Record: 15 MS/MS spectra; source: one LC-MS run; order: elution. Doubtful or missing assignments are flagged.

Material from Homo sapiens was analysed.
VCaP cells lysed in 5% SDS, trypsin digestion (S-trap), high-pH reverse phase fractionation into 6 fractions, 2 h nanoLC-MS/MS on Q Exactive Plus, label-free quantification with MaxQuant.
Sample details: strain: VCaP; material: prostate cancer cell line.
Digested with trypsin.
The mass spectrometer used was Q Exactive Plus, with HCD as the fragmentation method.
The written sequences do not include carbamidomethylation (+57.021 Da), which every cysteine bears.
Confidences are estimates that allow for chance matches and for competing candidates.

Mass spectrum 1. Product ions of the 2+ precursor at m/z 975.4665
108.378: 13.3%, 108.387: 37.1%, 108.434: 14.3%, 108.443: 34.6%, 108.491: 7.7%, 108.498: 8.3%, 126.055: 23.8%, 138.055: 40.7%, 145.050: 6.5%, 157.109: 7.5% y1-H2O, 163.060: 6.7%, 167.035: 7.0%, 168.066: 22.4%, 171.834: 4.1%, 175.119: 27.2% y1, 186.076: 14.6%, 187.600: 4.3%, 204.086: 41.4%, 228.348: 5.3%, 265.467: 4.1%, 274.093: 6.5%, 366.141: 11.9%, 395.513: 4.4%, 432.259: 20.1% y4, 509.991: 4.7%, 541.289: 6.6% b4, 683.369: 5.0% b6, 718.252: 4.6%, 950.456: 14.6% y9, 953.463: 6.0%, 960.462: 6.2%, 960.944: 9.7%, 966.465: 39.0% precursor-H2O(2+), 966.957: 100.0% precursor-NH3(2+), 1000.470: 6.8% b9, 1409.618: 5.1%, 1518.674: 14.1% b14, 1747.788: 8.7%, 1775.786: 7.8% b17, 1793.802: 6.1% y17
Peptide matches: {"RQQQAATSESSQSEASVR": "90%"}
PTMs: none
Theoretical neutral mass: 1948.9199 Da
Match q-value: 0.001
Protein: E3 ubiquitin-protein ligase HUWE1 (HUWE1, Q7Z6Z7)
Protein's organism: Homo sapiens
Observed mass: 1948.918 Da

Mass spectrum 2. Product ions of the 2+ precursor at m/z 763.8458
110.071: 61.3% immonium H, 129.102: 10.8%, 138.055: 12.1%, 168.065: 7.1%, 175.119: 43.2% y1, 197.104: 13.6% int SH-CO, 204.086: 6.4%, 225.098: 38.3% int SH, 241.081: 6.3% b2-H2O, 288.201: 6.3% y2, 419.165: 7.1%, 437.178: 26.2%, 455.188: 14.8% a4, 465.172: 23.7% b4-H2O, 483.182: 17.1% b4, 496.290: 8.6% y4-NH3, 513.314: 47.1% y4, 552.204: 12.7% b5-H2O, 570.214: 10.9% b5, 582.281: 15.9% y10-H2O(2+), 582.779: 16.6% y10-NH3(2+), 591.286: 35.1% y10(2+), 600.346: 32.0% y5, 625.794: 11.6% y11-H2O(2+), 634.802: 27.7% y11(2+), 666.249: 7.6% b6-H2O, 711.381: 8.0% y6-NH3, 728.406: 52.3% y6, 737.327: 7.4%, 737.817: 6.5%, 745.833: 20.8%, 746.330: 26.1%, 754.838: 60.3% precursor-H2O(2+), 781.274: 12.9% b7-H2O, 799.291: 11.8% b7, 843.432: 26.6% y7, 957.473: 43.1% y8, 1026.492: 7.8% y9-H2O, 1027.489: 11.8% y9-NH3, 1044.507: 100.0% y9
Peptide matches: {"EESHSNDQSPQIR": "99%"}
PTMs: none
Theoretical neutral mass: 1525.6757 Da
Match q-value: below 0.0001
Protein: Echinoderm microtubule-associated protein-like 4 (EML4, Q9HC35)
Protein's organism: Homo sapiens
Observed mass: 1525.677 Da

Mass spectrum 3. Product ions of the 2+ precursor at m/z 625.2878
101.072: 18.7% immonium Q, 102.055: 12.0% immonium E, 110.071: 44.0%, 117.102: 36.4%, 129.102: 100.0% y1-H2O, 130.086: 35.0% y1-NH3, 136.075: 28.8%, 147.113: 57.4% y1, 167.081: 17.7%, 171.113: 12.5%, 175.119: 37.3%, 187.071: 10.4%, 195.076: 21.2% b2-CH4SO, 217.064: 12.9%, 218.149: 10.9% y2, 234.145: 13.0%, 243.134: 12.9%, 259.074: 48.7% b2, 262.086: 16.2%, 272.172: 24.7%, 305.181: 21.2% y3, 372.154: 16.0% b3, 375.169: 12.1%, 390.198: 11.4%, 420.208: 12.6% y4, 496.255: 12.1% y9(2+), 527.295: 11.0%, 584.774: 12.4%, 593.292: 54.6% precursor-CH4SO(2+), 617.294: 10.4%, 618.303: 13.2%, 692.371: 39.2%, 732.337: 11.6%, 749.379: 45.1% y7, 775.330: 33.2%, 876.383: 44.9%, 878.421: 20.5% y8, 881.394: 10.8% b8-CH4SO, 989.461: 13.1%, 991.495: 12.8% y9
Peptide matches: {"[Gln->pyro-Glu]-QM[Oxidation]LESNKDSAK": "99%"}
PTMs: cyclisation to pyroglutamate on the N-terminus and oxidation on M2
Theoretical neutral mass: 1248.5656 Da
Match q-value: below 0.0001
Protein: AP-3 complex subunit beta-1 (AP3B1, O00203)
Protein's organism: Homo sapiens
Observed mass: 1248.561 Da

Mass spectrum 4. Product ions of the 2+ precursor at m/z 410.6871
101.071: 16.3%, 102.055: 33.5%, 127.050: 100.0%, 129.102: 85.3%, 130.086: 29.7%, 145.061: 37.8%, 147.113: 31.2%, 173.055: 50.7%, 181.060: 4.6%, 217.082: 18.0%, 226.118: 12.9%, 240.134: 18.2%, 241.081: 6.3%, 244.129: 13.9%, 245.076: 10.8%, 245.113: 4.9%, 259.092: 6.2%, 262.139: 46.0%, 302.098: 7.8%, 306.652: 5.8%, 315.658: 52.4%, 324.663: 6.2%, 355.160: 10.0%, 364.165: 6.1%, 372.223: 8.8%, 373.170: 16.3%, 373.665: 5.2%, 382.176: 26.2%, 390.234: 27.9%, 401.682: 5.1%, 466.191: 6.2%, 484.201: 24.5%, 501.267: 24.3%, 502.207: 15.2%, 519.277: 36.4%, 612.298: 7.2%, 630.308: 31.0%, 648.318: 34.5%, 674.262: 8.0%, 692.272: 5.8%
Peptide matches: unassigned
Observed mass: 819.360 Da

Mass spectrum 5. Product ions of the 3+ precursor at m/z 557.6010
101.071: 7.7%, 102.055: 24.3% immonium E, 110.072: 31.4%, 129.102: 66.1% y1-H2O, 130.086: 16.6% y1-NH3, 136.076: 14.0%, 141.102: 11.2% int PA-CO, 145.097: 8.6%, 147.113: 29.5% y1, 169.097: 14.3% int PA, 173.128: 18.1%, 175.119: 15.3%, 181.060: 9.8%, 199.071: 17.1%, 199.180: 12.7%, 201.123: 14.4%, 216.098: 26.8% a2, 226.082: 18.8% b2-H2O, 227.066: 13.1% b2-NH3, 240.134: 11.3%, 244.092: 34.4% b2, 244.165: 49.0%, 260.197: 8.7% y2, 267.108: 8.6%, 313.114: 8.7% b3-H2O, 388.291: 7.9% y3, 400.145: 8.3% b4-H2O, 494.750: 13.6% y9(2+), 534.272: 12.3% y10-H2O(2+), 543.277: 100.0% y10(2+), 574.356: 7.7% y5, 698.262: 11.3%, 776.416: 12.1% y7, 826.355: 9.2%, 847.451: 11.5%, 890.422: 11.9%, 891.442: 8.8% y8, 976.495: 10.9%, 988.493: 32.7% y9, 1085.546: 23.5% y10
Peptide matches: {"NESSPAPPDSDADKLK": "99%"}
PTMs: none
Theoretical neutral mass: 1669.7795 Da
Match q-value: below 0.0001
Protein: Nonsense-mediated mRNA decay factor SMG8 (SMG8, Q8ND04)
Protein's organism: Homo sapiens
Observed mass: 1669.781 Da

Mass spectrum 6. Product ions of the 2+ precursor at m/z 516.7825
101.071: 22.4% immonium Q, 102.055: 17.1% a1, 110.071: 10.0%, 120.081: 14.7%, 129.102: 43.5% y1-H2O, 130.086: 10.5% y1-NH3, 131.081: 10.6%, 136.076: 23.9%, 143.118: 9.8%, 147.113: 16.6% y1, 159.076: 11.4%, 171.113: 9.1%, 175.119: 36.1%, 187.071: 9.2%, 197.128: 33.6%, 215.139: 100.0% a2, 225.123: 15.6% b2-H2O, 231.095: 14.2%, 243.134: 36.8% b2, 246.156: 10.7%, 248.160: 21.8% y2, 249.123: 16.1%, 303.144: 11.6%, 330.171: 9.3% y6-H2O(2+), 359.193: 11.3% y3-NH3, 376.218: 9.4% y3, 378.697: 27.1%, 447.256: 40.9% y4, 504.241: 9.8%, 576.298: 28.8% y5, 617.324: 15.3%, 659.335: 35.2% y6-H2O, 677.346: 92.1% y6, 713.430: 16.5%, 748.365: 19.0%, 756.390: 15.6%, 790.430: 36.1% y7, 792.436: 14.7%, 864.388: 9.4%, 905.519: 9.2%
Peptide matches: {"ELITEAQTK": "99%"}
PTMs: none
Theoretical neutral mass: 1031.5499 Da
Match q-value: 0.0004
Protein: Nucleolar MIF4G domain-containing protein 1 (NOM1, Q5C9Z4)
Protein's organism: Homo sapiens
Observed mass: 1031.550 Da

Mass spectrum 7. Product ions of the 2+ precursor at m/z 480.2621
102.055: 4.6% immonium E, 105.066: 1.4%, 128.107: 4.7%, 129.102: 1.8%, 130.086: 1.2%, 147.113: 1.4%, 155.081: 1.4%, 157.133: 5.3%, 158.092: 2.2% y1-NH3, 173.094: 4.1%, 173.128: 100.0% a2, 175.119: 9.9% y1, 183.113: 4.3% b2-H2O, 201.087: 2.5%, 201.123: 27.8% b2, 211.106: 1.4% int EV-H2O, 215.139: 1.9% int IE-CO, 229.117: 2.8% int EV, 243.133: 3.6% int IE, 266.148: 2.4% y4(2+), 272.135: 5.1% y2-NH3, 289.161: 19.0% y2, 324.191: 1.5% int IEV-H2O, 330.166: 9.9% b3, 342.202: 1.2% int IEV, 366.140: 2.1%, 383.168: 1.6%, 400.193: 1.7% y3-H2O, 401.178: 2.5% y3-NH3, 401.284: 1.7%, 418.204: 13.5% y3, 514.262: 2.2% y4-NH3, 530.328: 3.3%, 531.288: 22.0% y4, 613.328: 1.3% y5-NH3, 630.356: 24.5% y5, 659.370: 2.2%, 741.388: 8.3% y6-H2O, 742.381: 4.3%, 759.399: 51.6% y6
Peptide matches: {"SIEVIENR": "99%"}
PTMs: none
Theoretical neutral mass: 958.5084 Da
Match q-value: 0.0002
Protein: Nuclear autoantigenic sperm protein (NASP, P49321)
Protein's organism: Homo sapiens
Observed mass: 958.510 Da

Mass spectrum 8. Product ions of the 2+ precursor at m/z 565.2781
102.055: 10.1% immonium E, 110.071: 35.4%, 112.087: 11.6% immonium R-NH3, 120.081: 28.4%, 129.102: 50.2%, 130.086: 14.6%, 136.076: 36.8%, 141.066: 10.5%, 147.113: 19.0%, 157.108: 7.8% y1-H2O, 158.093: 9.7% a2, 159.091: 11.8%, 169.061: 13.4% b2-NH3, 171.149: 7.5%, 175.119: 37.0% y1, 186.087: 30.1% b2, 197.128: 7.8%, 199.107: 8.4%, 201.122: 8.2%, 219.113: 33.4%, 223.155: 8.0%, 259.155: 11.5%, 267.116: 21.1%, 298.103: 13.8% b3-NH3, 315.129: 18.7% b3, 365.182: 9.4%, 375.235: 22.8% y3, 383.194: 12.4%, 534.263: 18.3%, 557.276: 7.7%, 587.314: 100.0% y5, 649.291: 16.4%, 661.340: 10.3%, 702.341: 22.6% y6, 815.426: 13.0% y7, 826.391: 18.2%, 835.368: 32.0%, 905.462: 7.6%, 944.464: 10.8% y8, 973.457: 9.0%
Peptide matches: {"ANELDPDSLR": "99%"}
PTMs: none
Theoretical neutral mass: 1128.5411 Da
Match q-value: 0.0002
Protein: Histone acetyltransferase KAT6B (KAT6B, Q8WYB5)
Protein's organism: Homo sapiens
Observed mass: 1128.542 Da

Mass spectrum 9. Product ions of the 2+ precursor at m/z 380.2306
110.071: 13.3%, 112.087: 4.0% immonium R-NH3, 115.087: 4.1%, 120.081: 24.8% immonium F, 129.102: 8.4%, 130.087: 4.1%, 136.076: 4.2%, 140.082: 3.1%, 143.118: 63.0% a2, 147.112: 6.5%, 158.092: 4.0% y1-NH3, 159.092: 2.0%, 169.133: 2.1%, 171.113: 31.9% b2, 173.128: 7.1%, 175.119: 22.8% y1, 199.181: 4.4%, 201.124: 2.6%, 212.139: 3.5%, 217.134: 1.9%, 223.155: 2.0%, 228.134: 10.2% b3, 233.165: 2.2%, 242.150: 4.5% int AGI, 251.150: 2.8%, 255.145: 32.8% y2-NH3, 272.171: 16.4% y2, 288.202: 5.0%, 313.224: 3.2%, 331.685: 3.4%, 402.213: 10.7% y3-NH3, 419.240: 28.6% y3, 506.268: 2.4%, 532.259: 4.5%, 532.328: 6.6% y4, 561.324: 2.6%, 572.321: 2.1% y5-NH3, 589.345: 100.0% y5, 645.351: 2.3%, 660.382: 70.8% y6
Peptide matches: {"VAGIFPR": "99%"}
PTMs: none
Theoretical neutral mass: 758.4439 Da
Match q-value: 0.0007
Protein: Putative lipid scramblase CLPTM1 (CLPTM1, O96005)
Protein's organism: Homo sapiens
Observed mass: 758.447 Da

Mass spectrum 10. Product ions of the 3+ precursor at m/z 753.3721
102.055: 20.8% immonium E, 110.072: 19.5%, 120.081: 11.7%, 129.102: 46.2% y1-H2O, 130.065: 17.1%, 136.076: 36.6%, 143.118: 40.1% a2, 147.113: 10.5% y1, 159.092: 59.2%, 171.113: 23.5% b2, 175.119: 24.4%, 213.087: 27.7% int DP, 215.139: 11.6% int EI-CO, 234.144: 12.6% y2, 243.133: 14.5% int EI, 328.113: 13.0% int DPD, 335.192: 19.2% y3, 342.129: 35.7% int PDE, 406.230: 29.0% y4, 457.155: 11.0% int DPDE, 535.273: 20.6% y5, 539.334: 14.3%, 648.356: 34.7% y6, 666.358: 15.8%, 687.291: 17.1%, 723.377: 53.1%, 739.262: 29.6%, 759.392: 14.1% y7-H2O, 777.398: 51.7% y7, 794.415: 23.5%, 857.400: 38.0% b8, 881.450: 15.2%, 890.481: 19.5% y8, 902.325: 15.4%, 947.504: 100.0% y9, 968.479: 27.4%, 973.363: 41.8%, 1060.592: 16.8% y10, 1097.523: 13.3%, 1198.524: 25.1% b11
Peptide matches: {"AVKEEGQDPDEIGIELEATSK": "99%"}
PTMs: none
Theoretical neutral mass: 2257.0962 Da
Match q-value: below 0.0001
Protein: Scaffold attachment factor B2 (SAFB2, Q14151)
Protein's organism: Homo sapiens
Observed mass: 2257.094 Da

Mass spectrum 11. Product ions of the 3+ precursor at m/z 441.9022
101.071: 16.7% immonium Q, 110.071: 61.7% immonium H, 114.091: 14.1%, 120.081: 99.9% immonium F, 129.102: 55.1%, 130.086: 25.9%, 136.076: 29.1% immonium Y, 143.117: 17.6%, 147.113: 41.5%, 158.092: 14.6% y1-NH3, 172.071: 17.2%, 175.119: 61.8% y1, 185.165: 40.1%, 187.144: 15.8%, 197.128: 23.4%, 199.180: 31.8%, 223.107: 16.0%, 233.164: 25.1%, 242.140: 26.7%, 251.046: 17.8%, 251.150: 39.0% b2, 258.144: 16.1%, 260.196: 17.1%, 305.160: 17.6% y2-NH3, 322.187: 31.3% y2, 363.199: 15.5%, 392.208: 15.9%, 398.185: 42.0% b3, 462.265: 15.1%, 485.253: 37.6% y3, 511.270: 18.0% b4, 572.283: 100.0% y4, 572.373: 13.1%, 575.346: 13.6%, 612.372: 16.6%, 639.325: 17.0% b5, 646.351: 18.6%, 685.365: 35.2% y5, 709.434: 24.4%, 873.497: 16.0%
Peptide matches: {"LHM[Oxidation]LQISYFR": "99%"}
PTMs: oxidation on M3
Theoretical neutral mass: 1322.6805 Da
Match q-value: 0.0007
Protein: Endothelial protein C receptor (PROCR, Q9UNN8)
Protein's organism: Homo sapiens
Observed mass: 1322.685 Da

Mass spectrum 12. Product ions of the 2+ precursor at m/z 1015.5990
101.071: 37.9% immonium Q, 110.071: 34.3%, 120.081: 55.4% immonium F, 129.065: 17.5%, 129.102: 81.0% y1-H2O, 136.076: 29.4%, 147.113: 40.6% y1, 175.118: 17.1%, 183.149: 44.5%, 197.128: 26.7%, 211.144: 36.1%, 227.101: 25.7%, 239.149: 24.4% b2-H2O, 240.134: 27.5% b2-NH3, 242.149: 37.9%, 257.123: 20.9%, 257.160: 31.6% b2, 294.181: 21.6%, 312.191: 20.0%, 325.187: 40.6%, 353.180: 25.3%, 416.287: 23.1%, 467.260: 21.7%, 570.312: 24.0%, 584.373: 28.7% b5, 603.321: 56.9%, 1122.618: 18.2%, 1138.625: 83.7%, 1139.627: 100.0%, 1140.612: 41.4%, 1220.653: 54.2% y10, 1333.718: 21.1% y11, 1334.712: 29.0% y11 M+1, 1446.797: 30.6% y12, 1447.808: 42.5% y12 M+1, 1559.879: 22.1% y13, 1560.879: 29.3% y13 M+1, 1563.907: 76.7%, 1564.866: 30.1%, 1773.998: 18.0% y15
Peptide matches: {"KQTLILLTNLLQEEFVK": "90%"}
PTMs: none
Theoretical neutral mass: 2029.1823 Da
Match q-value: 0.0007
Protein: Condensin-2 complex subunit D3 (NCAPD3, P42695)
Protein's organism: Homo sapiens
Observed mass: 2029.183 Da
Probably mixed in: AGQPLPLTLPPELVPPSFR (2+, m/z 1015.08): b2 129.065, y1 175.118, b3 257.123, b5 467.260, y5 603.321, y10 1138.625

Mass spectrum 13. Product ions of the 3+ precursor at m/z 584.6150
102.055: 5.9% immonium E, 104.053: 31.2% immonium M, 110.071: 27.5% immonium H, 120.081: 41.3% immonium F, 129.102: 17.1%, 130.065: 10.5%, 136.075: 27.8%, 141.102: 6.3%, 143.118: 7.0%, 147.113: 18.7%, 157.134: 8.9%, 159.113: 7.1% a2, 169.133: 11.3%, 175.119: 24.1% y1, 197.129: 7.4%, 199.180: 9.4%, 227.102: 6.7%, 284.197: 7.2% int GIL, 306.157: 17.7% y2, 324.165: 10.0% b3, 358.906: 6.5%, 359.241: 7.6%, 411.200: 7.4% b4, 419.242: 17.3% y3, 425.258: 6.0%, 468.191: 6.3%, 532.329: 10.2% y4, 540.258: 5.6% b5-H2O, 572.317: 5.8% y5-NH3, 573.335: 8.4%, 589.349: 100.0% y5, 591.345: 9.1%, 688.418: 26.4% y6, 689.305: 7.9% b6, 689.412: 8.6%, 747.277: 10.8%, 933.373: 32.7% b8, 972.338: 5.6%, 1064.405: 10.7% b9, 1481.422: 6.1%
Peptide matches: {"SVHSFMEDMVGILMR": "99%"}
PTMs: none
Theoretical neutral mass: 1750.8205 Da
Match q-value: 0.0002
Protein: Histone-lysine N-methyltransferase 2B (KMT2B, Q9UMN6)
Protein's organism: Homo sapiens
Observed mass: 1750.823 Da

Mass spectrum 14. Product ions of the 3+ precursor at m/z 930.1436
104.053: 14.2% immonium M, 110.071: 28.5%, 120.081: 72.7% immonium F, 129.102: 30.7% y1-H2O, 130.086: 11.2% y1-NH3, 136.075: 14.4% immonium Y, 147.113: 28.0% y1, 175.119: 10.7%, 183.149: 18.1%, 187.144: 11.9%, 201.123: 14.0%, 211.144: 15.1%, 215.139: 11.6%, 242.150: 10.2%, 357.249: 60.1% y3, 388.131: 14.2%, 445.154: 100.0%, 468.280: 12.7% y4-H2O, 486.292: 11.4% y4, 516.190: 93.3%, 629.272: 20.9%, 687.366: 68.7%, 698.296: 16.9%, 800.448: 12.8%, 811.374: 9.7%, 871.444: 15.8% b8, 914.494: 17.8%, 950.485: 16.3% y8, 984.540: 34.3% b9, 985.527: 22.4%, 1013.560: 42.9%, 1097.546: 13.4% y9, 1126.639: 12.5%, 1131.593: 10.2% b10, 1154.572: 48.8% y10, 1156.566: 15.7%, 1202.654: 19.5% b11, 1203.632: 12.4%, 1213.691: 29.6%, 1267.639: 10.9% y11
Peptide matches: {"KTINGEDILFAMSTLGFDSYVEPLK": "90%"}
PTMs: none
Theoretical neutral mass: 2787.4041 Da
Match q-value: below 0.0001
Protein: Nuclear transcription factor Y subunit beta (NFYB, P25208)
Protein's organism: Homo sapiens
Observed mass: 2787.409 Da

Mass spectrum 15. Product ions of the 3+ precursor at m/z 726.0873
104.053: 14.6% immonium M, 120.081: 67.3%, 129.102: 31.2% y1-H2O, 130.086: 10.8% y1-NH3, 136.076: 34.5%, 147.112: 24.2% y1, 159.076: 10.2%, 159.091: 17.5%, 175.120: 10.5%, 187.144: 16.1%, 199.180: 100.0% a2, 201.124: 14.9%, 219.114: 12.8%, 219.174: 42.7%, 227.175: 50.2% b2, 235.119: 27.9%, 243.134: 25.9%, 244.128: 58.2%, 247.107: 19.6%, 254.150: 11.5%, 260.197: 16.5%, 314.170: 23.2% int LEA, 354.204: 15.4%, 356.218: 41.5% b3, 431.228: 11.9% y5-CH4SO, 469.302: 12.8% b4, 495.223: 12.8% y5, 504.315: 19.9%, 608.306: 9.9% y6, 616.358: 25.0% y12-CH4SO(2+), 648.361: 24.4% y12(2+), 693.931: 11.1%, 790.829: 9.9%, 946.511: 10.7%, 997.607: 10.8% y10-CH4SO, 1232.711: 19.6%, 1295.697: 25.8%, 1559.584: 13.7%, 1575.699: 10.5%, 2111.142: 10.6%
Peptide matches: {"LIELLEAVPHVLQILGM[Oxidation]GSK": "90%"}
PTMs: oxidation on M17
Theoretical neutral mass: 2175.2337 Da
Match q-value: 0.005
Protein: Meiosis regulator and mRNA stability factor 1 (MARF1, Q9Y4F3)
Protein's organism: Homo sapiens
Observed mass: 2175.240 Da